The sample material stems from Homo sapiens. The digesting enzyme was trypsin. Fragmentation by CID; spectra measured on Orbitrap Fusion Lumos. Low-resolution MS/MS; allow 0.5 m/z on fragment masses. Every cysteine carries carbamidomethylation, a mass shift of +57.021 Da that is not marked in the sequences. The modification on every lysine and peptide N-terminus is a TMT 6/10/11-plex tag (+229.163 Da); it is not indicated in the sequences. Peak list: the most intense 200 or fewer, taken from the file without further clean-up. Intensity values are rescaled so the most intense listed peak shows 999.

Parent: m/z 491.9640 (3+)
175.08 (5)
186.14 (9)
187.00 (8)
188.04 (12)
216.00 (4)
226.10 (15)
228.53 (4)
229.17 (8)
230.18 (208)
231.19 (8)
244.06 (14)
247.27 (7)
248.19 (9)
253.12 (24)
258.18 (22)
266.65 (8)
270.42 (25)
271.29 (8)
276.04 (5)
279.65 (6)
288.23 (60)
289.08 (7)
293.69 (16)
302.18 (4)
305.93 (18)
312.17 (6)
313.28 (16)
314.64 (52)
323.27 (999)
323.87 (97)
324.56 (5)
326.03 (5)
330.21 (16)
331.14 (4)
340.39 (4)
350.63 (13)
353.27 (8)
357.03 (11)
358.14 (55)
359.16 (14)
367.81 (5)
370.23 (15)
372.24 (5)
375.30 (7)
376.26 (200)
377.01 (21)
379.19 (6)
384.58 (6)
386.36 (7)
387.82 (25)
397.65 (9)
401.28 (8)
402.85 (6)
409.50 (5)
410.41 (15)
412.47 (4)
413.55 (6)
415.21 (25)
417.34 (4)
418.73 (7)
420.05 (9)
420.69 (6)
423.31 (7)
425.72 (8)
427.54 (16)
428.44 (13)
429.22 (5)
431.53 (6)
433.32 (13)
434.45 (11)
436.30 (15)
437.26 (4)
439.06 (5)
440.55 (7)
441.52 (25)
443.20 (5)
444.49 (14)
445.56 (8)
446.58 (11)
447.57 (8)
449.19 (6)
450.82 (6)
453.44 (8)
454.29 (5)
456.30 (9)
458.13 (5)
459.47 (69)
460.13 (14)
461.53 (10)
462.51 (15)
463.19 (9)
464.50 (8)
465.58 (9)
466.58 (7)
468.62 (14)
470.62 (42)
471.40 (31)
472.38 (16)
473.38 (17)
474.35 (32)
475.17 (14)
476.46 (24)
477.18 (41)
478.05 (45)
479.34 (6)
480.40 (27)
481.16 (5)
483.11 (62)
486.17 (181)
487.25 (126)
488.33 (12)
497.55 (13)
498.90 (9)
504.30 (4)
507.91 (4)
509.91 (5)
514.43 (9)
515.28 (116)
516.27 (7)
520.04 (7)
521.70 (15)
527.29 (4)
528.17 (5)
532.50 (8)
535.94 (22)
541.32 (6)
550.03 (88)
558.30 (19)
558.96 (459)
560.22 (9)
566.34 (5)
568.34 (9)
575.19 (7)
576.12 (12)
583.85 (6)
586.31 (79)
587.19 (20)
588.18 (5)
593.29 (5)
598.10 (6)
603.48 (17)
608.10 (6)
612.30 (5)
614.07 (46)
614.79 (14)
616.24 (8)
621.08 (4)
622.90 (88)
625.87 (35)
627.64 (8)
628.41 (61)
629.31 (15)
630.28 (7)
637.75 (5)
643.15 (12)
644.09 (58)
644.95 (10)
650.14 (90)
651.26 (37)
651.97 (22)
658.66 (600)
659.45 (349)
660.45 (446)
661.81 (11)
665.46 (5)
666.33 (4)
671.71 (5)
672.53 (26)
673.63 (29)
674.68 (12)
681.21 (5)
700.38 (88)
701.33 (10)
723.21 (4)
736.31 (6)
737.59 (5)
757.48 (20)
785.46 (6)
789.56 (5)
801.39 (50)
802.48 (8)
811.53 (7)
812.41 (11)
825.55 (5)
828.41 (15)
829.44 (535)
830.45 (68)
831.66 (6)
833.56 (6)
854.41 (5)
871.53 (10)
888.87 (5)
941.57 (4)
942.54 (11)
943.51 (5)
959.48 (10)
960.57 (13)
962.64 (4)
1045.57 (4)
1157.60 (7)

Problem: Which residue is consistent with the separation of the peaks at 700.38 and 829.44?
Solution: Observed difference: 129.06. Matching residue: glutamate (E). Residue mass: 129.04.

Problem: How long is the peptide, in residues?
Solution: Residue count: 8.

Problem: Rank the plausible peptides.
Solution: {"QEVNELRK": "almost certain"}

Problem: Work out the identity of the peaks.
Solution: 323.27 -> y3²⁺ | 358.14 -> b1 | 359.16 -> b1 13C | 376.26 -> y1 | 387.82 -> y4²⁺ | 415.21 -> b5²⁺ | 486.17 -> p-H2O³⁺ | 515.28 -> y2-NH3 | 516.27 -> y2-NH3 13C | 550.03 -> b7²⁺ or y7-H2O²⁺ | 558.96 -> y7²⁺ | 586.31 -> b3 | 587.19 -> b3 13C | 628.41 -> y3-NH3 | 629.31 -> y3-NH3 13C | 700.38 -> b4 | 701.33 -> b4 13C | 829.44 -> b5 | 830.45 -> b5 13C

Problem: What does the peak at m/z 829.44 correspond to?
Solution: The peak at m/z 829.44 is b5: the first 5 residues (QEVNE), charge 1+.